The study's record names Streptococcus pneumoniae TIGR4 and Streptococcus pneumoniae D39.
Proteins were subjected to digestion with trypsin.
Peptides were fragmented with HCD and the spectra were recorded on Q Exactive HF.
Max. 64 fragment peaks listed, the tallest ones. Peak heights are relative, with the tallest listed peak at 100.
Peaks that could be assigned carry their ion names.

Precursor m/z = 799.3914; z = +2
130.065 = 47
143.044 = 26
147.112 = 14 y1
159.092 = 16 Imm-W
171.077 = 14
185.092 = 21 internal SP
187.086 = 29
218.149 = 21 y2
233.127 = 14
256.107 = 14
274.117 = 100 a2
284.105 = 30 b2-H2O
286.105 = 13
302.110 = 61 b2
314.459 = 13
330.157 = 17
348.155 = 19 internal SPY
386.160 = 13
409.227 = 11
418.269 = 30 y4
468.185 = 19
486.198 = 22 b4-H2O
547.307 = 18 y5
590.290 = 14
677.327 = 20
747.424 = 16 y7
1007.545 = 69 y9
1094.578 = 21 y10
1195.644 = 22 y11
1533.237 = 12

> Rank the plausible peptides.
DWTTSPYSLESLAK
How sure: very strong
Not ruled out: none

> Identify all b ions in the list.
b2.

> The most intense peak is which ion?
The m/z 274.117 peak is a2, meaning the first 2 residues (DW), charge 1+, minus CO.

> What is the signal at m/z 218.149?
The signal at m/z 218.149 corresponds to y2, namely the last 2 residues (AK), charge 1+.

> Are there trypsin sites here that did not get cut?
Missed sites: 0.